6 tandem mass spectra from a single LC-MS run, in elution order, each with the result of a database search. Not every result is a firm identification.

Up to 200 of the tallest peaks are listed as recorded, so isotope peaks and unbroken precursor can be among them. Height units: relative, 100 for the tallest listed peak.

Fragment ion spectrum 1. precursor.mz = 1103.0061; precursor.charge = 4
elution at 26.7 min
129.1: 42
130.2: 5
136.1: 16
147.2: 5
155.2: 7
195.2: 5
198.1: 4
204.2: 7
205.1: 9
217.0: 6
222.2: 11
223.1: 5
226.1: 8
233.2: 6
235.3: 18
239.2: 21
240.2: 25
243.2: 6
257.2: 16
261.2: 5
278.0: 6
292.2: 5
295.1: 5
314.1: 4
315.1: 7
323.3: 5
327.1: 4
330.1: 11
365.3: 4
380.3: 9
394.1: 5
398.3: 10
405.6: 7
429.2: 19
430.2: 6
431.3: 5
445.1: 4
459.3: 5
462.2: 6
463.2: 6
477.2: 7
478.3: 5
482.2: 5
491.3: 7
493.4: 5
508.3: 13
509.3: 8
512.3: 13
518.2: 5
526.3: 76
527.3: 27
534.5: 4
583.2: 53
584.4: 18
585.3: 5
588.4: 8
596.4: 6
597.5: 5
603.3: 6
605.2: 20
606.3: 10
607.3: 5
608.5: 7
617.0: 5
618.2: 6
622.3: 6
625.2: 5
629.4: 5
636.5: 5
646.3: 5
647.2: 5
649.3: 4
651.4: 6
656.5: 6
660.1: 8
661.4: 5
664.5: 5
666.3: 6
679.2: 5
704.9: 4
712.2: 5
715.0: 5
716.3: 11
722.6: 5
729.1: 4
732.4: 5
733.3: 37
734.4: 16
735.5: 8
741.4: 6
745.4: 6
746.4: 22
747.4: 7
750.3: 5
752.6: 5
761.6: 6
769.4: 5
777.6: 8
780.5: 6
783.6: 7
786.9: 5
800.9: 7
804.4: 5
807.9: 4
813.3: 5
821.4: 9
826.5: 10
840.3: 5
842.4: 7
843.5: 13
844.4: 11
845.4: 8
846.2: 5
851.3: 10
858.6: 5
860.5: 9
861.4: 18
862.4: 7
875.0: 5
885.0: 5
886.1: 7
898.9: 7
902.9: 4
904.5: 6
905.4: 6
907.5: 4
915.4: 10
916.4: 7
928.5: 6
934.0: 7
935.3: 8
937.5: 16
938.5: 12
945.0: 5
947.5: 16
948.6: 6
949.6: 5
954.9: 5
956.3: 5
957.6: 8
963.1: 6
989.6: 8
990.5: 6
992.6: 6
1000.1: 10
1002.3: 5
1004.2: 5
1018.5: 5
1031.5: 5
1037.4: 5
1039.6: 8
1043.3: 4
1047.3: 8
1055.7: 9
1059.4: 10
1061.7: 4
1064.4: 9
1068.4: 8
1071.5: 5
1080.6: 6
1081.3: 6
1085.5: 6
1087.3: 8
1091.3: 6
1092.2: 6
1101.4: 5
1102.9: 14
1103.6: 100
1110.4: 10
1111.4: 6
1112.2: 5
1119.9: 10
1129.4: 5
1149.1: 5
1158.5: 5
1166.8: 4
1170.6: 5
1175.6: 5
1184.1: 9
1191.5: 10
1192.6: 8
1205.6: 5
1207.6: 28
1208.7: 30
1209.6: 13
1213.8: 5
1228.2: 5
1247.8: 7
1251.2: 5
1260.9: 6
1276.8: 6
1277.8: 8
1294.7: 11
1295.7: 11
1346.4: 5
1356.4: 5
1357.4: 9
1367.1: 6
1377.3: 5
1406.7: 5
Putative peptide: KQPHGGQ[+0.9840]QKPSYGSGYQSHQGQQQSYNQSPYSNYGPPQGK
Confidence: 45%
Lower-ranked matches: KQPHGGQQ[+0.9840]KPSYGSGYQSHQGQQQSYNQSPYSNYGPPQGK (30%); KQPHGGQQKPSYGSGYQSHQGQQQSYNQSPYSNYGPPQGK at M+1 (20%)
Matched peaks for the first candidate: 526.3: y5+, 583.2: y6+, 129.1: y1-H2O+ or b2++, 1207.6: y11+, 527.3: y5+ isotope, 240.2: b2-NH3+, 746.4: y7+, 239.2: b2-H2O+, 605.2: b6+, 429.2: y4+, 584.4: y6+ isotope, 257.2: b2+, 136.1: Imm-Y, 947.5: y9+, 508.3: y5-H2O+, 1294.7: y12+, 1110.4: y10+, 915.4: b17++, 606.3: b6+ isotope, 1184.1: b22++ or b32+++, 860.5: y8+, 315.1: y3-NH3+, 491.3: b4+, 204.2: y2+, 747.4: y7+ isotope, 842.4: y8-H2O+, 1111.4: y10+ isotope, 430.2: y4+ isotope, 948.6: y9+ isotope, 314.1: y3-H2O+

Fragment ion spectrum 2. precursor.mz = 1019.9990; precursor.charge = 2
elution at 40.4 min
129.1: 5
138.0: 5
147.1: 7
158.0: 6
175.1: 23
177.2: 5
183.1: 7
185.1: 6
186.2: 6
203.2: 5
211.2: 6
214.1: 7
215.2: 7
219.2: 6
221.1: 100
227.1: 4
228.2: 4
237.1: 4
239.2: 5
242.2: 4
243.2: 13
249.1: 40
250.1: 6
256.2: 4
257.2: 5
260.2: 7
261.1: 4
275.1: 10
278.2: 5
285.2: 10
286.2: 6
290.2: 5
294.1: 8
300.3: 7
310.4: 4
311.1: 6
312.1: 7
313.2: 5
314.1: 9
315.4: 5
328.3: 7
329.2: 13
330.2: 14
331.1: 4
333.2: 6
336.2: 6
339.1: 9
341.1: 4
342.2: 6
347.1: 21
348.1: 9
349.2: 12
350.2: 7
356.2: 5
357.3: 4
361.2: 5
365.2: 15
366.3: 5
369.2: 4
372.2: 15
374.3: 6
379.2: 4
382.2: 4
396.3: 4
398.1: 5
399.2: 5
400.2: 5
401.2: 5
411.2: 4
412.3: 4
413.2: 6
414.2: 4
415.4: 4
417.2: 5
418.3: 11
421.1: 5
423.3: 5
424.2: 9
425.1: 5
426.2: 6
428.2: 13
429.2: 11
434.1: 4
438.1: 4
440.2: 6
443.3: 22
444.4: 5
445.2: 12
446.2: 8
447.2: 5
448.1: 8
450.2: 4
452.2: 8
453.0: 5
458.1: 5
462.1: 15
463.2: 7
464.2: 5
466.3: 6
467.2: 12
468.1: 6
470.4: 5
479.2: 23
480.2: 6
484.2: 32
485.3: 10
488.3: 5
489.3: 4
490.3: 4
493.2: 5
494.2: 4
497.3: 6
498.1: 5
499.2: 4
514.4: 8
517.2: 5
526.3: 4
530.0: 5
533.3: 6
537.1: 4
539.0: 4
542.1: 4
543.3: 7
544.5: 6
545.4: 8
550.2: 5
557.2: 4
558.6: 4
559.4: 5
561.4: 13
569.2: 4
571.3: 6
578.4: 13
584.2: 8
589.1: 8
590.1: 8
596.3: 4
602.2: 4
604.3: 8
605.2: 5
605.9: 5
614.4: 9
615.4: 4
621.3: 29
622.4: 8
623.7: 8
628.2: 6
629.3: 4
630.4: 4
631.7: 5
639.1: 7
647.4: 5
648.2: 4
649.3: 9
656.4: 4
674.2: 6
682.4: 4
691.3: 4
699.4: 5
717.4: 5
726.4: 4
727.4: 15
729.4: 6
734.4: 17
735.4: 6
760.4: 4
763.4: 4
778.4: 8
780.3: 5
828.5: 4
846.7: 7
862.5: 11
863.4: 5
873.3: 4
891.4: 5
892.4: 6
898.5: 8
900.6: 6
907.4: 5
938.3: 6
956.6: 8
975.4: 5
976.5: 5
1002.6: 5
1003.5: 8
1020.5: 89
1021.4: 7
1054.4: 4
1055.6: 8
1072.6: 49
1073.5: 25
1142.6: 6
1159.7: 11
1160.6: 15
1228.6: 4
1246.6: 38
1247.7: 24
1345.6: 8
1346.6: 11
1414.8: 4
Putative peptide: TFVN[+0.9840]GSSVSSPIQLHHGDR
Confidence: 90%
Lower-ranked matches: none
Calculated monoisotopic mass: 2037.9868 Da
Precursor error: -1.7 ppm
Cleavages seen: 12 of 18
Order taken from the database: T1-F2, V3-S7, I12-Q13
Matched peaks: 221.1: a2+, 1072.6: y9+, 249.1: b2+, 1246.6: y11+, 484.2: y4+, 621.3: y5+, 1073.5: y9+ isotope, 1247.7: y11+ isotope, 175.1: y1+, 347.1: y3+, 734.4: y6+, 330.2: b3-H2O+, 329.2: y3-H2O+, 467.2: y4-NH3+, 445.2: b4-H2O+, 862.5: y7+ or b9-H2O+, 1159.7: y10+, 485.3: y4+ isotope, 622.4: y5+ isotope, 1345.6: y12+, 1142.6: y10-NH3+, 158.0: y1-NH3+, 735.4: y6+ isotope, 290.2: y2+, 975.4: y8+, 1228.6: y11-H2O+

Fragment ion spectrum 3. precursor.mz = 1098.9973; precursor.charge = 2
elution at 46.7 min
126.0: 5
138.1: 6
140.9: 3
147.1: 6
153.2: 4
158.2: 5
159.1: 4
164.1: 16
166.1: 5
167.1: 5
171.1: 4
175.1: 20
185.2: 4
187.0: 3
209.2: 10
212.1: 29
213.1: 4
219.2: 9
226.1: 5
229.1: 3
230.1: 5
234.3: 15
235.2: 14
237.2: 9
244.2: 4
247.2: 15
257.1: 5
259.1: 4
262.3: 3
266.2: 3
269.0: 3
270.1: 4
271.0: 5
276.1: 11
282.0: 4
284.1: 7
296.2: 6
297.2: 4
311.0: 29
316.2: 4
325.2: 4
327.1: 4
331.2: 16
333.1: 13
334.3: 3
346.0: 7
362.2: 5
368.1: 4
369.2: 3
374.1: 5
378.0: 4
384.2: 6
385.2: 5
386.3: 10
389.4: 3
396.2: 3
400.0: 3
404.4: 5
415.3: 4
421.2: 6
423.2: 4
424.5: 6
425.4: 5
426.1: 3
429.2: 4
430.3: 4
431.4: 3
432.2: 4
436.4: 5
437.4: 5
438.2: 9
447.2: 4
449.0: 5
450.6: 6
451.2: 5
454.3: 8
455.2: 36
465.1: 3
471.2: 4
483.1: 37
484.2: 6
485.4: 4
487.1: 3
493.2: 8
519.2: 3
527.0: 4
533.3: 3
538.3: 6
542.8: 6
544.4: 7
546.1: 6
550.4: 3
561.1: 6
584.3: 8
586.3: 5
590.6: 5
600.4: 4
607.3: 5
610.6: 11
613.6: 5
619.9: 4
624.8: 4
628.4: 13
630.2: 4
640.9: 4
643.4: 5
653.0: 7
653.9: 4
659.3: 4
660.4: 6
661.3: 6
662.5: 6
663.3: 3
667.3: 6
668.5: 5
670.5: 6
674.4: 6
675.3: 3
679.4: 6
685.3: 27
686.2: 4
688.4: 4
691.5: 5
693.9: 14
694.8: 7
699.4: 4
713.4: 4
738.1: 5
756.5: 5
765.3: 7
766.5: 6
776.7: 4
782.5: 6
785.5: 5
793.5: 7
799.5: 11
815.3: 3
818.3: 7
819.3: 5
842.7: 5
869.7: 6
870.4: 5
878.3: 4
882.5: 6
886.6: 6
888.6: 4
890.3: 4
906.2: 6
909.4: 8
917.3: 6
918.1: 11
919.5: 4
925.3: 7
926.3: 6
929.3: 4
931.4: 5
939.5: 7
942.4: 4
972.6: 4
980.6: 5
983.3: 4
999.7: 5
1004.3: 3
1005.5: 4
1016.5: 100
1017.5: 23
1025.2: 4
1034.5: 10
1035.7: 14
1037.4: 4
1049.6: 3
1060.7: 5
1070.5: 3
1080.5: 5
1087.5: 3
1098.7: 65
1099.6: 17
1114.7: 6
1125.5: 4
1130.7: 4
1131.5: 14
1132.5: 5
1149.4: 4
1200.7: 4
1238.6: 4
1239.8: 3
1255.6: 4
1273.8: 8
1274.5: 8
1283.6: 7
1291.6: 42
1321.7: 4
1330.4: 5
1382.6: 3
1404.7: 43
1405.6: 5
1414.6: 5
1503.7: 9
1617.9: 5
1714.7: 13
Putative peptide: N[+0.9840]MVHPNVIC[+57.0215]DGC[+57.0215]NGPVVGTR
Confidence: 90%
Lower-ranked matches: none
Calculated monoisotopic mass: 2195.9874 Da
Precursor error: -3.4 ppm
Cleavages seen: 15 of 19
Order taken from the database: N1-M2, V3-H4, P5-N6, P15-V16
Matched peaks: 1016.5: y10+, 1404.7: y13+, 1291.6: y12+, 483.1: b4+, 455.2: a4+, 685.3: y7+, 1017.5: y10+ isotope, 175.1: y1+, 247.2: b2+, 693.9: y13-H2O++ or b6+, 1131.5: y11+, 628.4: y6+, 1714.7: y16+, 333.1: y3+, 799.5: y8+, 276.1: y2+, 219.2: a2+, 1503.7: y14+, 765.3: a7+, 484.2: b4+ isotope, 1132.5: y11+ isotope, 230.1: b2-NH3+, 1405.6: y13+ isotope, 1238.6: b11+, 686.2: y7+ isotope, 432.2: y4+, 465.1: b4-H2O+, 229.1: b2-H2O+

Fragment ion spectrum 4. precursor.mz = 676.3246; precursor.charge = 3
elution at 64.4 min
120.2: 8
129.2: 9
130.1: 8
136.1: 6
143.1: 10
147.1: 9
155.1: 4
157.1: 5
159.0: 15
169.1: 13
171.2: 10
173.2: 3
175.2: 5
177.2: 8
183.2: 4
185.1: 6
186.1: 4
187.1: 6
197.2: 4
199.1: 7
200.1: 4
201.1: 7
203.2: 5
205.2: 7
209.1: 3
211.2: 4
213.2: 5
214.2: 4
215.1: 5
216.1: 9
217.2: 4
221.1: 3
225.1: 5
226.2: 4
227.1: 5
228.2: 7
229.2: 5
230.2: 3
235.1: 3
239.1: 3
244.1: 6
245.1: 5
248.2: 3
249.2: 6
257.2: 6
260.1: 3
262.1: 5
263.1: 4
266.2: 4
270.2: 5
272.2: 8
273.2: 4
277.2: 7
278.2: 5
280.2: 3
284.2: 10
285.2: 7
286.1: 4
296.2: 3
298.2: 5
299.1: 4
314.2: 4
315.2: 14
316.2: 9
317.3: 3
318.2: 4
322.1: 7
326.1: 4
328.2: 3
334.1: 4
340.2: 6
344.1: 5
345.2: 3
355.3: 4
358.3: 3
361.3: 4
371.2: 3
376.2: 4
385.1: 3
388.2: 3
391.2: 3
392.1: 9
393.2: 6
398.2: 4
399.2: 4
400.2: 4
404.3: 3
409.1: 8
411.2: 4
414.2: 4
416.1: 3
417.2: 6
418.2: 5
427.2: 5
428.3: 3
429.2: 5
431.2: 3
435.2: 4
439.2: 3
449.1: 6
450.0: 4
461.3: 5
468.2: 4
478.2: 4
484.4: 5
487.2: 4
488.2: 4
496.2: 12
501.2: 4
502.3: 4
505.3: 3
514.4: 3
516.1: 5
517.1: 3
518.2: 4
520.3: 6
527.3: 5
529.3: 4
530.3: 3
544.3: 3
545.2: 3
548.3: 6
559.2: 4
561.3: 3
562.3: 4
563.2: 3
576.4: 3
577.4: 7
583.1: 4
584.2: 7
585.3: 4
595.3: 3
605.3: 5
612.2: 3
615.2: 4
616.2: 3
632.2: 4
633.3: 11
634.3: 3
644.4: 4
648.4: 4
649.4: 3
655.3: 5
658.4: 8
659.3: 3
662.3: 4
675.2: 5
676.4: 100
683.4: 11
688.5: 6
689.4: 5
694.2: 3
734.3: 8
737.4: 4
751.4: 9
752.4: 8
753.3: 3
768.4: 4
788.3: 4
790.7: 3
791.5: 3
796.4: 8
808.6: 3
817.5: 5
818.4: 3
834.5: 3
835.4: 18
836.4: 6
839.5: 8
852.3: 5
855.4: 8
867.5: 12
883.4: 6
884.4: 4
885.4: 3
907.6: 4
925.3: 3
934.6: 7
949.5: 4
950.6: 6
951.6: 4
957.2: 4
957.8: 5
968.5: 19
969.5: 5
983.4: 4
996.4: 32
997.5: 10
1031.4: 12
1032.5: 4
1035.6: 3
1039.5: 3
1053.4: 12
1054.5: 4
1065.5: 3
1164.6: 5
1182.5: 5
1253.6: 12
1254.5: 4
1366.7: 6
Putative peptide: LGFEDVIAEPVTTHSFDK + a sodium ion in place of a proton (+21.982 Da) (site open)
Confidence: 90%
Lower-ranked matches: none
Matched peaks: 996.4: b9+, 835.4: y7+, 496.2: y4+, 1031.4: y9+, 1253.6: y11+, 633.3: y5+, 997.5: b9+ isotope, 171.2: b2+, 143.1: a2+, 147.1: y1+, 734.3: y6+, 855.4: y15++, 409.1: y3+, 836.4: y7+ isotope, 883.4: b16++, 1366.7: y12+, 429.2: b4-H2O+, 1182.5: y10+, 262.1: y2+, 1254.5: y11+ isotope, 562.3: b5+, 318.2: b3+, 1032.5: y9+ isotope, 634.3: y5+ isotope, 544.3: b5-H2O+, 391.2: y3-H2O+

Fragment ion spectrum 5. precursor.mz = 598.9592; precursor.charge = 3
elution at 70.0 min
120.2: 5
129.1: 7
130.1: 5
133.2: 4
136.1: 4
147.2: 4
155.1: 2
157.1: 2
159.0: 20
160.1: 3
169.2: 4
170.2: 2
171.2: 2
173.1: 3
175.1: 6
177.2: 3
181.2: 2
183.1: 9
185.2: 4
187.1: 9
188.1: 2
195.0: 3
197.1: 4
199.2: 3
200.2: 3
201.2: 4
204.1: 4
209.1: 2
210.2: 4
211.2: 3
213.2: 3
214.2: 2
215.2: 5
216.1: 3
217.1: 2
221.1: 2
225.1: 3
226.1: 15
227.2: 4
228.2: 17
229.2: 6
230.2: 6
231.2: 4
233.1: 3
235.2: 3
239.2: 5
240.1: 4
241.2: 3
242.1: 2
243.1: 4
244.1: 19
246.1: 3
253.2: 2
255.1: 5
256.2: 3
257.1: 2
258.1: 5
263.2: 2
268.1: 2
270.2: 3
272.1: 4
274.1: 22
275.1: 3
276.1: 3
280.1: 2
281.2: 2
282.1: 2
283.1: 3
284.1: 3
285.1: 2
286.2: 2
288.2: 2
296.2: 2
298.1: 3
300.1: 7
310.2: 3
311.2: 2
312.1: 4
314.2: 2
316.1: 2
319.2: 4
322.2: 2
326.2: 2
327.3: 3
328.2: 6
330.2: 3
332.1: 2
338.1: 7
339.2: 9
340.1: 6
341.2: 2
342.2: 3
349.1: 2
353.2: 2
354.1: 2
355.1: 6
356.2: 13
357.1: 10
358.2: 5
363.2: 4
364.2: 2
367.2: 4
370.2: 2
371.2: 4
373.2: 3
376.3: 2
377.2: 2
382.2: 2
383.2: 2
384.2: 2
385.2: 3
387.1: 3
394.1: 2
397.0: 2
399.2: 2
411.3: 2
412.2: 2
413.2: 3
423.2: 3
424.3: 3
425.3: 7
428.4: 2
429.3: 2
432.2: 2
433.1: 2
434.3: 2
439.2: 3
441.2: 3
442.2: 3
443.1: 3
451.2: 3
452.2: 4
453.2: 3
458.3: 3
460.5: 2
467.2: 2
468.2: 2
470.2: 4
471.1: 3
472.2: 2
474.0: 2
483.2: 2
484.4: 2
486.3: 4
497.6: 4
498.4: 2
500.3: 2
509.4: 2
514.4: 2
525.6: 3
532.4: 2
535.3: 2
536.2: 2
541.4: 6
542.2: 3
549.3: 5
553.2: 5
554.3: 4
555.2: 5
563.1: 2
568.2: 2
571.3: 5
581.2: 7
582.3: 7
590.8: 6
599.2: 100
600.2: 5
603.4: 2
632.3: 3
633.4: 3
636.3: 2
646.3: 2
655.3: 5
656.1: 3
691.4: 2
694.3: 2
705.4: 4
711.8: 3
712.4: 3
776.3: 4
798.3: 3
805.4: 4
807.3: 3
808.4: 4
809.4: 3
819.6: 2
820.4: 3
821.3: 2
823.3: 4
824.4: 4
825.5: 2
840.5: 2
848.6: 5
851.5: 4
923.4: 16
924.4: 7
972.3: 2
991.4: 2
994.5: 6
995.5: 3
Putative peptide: VSWLGEEPVAGVWSEK, carrying a sodium ion in place of a proton (+21.982 Da) at an undetermined site
Confidence: 90%
Lower-ranked matches: none
Matched peaks: 159.0: Imm-W, 187.1: b2+, 129.1: y1-H2O+, 848.6: y15++, 549.3: y4+, 363.2: y3+, 776.3: y7+, 705.4: y6+, 147.2: y1+, 486.3: b4+, 823.3: b7+, 276.1: y2+, 373.2: b3+, 353.2: y6++

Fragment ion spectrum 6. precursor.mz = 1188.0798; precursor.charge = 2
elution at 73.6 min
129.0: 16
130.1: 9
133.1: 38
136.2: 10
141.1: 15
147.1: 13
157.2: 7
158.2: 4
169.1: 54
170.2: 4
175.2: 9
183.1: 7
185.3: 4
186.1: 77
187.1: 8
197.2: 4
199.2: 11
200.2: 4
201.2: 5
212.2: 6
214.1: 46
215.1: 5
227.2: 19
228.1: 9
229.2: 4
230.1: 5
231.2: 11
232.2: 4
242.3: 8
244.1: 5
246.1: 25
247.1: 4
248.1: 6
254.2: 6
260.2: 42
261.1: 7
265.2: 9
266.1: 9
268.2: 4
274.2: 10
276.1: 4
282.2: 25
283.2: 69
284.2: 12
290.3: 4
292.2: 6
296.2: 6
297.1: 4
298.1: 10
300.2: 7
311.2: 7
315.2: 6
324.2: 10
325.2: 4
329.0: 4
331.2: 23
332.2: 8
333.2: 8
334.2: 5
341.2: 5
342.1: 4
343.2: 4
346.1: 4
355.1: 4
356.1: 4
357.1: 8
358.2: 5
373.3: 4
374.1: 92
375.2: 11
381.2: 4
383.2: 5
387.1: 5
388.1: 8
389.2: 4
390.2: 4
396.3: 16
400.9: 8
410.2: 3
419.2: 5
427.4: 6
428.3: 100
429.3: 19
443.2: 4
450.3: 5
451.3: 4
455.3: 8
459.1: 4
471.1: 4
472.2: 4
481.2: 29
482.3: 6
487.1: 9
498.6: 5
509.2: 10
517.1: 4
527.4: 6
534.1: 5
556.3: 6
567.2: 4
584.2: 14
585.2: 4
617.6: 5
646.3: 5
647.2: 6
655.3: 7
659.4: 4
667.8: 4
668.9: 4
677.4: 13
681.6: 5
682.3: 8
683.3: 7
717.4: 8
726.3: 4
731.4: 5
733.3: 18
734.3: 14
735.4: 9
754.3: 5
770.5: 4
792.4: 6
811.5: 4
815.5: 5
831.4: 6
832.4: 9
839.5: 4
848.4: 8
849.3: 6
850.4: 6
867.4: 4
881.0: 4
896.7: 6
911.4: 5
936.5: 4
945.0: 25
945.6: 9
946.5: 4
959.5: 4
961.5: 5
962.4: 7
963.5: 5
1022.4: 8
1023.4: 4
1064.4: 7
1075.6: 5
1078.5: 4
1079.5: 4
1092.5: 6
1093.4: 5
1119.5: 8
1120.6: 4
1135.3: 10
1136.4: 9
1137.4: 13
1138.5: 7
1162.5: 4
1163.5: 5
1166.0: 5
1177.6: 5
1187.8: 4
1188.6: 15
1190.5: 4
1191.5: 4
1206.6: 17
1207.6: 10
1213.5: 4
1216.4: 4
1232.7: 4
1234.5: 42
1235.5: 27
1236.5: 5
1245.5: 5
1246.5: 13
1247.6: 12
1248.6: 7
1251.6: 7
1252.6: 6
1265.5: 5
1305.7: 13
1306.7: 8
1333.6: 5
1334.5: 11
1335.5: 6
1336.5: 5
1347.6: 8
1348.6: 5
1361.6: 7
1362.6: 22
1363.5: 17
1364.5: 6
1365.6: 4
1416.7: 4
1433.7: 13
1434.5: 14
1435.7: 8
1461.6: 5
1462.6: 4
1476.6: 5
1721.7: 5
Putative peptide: NVC[+57.0215]LPPEMEVALTEDQVPALK, carrying a sodium ion in place of a proton (+21.982 Da) at an undetermined site
Confidence: 90%
Lower-ranked matches: none
Matched peaks: 428.3: y4+, 374.1: b3+, 186.1: a2+, 214.1: b2+, 260.2: y2+, 945.0: y17++, 331.2: y3+, 429.3: y4+ isotope, 1206.6: y11+, 129.0: y1-H2O+, 584.2: b5+, 147.1: y1+, 1305.7: y12+, 375.2: b3+ isotope, 1207.6: y11+ isotope, 487.1: b4+, 357.1: b3-NH3+, 242.3: y2-H2O+, 1306.7: y12+ isotope, 1022.4: y9+, 655.3: y6+, 527.4: y5+, 556.3: a5+, 585.2: b5+ isotope, 567.2: b5-NH3+, 346.1: a3+, 1023.4: y9+ isotope, 1416.7: y13-H2O+, 197.2: b2-NH3+

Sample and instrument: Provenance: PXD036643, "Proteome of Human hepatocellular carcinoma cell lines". The sample was obtained from Homo sapiens. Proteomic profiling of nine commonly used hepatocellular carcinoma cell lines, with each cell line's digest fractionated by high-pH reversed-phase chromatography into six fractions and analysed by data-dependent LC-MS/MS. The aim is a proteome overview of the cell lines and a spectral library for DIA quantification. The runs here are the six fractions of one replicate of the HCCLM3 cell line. Conditions of this sample: run type: fraction series; strain: HCCLM3; material: cultured cells; health: hepatocellular carcinoma; medium: DMEM with 10% fetal bovine serum; extract: whole-cell lysate tryptic peptides, high-pH reversed-phase fractionated; fraction: 4. Proteolytic enzyme: trypsin. Acquisition details: instrument Q Exactive HF, fragmentation HCD. Low-resolution MS/MS; allow 0.5 m/z on fragment masses.